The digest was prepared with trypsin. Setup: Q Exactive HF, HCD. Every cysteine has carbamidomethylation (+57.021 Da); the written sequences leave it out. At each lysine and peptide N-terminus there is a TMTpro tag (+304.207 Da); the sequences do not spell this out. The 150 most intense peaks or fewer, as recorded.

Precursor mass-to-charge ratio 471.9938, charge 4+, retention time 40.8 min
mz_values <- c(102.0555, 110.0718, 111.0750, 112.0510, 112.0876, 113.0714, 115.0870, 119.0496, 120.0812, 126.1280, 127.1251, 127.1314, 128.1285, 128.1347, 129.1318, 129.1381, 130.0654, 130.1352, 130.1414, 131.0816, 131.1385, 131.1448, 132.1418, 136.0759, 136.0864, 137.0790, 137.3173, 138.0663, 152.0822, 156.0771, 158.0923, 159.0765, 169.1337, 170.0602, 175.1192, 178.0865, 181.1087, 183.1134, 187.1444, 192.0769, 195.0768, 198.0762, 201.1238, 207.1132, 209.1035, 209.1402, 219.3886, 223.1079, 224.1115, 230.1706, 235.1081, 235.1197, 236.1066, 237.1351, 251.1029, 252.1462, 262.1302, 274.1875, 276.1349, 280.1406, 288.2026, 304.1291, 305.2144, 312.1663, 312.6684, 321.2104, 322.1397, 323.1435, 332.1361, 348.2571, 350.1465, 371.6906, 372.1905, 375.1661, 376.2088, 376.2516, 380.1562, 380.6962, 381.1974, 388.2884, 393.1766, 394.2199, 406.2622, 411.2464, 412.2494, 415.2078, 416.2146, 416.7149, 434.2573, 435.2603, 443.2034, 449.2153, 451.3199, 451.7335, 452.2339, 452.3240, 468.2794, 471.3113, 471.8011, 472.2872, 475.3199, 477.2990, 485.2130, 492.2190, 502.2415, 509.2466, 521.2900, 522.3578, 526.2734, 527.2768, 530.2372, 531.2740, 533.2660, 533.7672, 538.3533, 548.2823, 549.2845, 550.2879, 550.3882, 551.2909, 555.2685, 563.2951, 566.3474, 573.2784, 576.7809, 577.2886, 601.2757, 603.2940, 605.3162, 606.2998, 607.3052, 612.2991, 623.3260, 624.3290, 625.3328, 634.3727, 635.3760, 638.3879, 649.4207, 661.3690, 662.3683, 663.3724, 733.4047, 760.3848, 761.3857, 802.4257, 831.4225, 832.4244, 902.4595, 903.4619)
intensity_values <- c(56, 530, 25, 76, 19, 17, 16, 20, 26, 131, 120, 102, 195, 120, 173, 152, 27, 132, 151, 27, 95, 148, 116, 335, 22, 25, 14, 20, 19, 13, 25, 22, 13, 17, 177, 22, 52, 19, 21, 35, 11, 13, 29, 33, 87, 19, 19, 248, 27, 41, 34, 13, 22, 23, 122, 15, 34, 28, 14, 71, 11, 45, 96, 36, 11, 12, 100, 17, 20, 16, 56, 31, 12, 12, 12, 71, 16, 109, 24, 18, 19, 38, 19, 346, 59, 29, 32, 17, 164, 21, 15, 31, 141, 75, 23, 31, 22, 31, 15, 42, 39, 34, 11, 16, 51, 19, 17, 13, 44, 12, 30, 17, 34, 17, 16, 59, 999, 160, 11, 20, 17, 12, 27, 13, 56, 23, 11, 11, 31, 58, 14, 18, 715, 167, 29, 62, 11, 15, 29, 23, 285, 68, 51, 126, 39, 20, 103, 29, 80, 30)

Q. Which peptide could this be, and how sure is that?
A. EDLASYAAHPDHVR
Chance of being right: 99%

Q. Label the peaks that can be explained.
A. 175.1192 -> y1; 274.1875 -> y2; 411.2464 -> y3; 526.2734 -> y4; 623.3260 -> y5; 312.1663 -> y5^2+; 760.3848 -> y6; 380.6962 -> y6^2+; 831.4225 -> y7; 416.2146 -> y7^2+; 902.4595 -> y8; 451.7335 -> y8^2+; 533.2660 -> y9^2+; 576.7809 -> y10^2+; 612.2991 -> y11^2+; 434.2573 -> b1; 549.2845 -> b2; 662.3683 -> b3; 733.4047 -> b4; 158.0923 -> y1-NH3; 394.2199 -> y3-NH3; 509.2466 -> y4-NH3; 605.3162 -> y5-H2O; 606.2998 -> y5-NH3; 371.6906 -> y6-H2O^2+; 603.2940 -> y11-H2O^2+; 531.2740 -> b2-H2O; 802.4257 -> b5-H2O; 406.2622 -> a1; 521.2900 -> a2; 634.3727 -> a3; 131.0816 -> internal-AS-CO; 159.0765 -> internal-AS; 181.1087 -> internal-AH-CO; 207.1132 -> internal-YA-CO; 209.1035 -> internal-AH; 209.1402 -> internal-HV-CO; 223.1079 -> internal-SY-CO; 235.1081 -> internal-YA; 235.1197 -> internal-HP; 237.1351 -> internal-HV; 251.1029 -> internal-SY; 280.1406 -> internal-AAH; 304.1291 -> internal-ASY-H2O; 322.1397 -> internal-ASY; 350.1465 -> internal-HPD; 393.1766 -> internal-ASYA; 443.2034 -> internal-YAAH; 449.2153 -> internal-PDHV; 102.0555 -> Imm-E; 110.0718 -> Imm-H; 112.0876 -> Imm-R-NH3; 136.0759 -> Imm-Y; 305.2144 -> intact tag; 126.1280 -> tag reporter; 127.1251 -> tag reporter; 127.1314 -> tag reporter; 128.1285 -> tag reporter; 128.1347 -> tag reporter; 129.1318 -> tag reporter; 129.1381 -> tag reporter; 130.1352 -> tag reporter; 130.1414 -> tag reporter; 131.1385 -> tag reporter; 131.1448 -> tag reporter; 132.1418 -> tag reporter; 111.0750 -> Imm-H iso1; 137.0790 -> Imm-Y iso1; 224.1115 -> internal-SY-CO iso1; 312.6684 -> y5^2+ iso1; 323.1435 -> internal-ASY iso1; 372.1905 -> y6-H2O^2+ iso1; 381.1974 -> y6^2+ iso1; 412.2494 -> y3 iso1; 416.7149 -> y7^2+ iso1; 435.2603 -> b1 iso1; 452.2339 -> y8^2+ iso1; 527.2768 -> y4 iso1; 533.7672 -> y9^2+ iso1; 550.2879 -> b2 iso1; 551.2909 -> b2 iso2; 607.3052 -> y5-NH3 iso1; 624.3290 -> y5 iso1; 625.3328 -> y5 iso2; 635.3760 -> a3 iso1; 663.3724 -> b3 iso1; 761.3857 -> y6 iso1; 832.4244 -> y7 iso1; 903.4619 -> y8 iso1